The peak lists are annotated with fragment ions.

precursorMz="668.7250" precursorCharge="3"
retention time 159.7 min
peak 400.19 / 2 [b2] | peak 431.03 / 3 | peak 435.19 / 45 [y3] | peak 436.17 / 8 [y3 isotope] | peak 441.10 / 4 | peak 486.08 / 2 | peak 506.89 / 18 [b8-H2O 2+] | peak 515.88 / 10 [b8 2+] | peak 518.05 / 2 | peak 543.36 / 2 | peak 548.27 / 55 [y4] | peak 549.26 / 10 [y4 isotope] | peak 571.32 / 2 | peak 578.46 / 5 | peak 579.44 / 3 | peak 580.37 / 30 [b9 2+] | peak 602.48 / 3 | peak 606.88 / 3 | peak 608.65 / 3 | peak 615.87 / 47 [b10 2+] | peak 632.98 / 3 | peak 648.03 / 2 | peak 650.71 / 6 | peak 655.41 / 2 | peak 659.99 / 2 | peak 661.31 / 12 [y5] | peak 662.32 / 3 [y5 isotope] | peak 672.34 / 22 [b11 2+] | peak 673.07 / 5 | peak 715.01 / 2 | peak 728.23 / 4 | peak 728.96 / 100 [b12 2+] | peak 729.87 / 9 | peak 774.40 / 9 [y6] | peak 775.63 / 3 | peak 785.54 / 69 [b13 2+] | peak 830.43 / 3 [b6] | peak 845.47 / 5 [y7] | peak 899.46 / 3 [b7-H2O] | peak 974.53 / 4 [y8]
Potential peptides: {"(tmt)-AVESITSLEAIIIPYR": "very high, 99%"}
Mods: a TMT 6/10/11-plex tag on the N-terminus; Monoisotopic mass: 2003.1506 Da; Mass error: +1.3 ppm; Protein: Nesprin-2 (SYNE2, Q8WXH0); Stretches of unproven order: A1-V2, E3-T6, S7-L8, P14-R16

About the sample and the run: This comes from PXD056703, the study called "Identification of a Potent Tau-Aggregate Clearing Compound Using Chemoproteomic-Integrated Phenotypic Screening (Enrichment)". Sample source (organism): Homo sapiens. Chemoproteomic target identification for a tau-aggregate clearing compound: SH-SY5Y cells were treated with photoaffinity/alkyne probe compounds with or without excess competitor compound, and probe-labelled proteins were enriched and quantified by TMT multiplexing. The study aims to find the protein targets (e.g. ER thioredoxin-domain proteins) that mediate tau aggregate clearance. Sample details: strain: SH-SY5Y; material: cell lysate; extract: streptavidin enrichment of probe-labelled proteins. Digested with trypsin. Setup: Orbitrap Fusion Lumos, CID. MS2 resolution: low (0.5 m/z tolerance).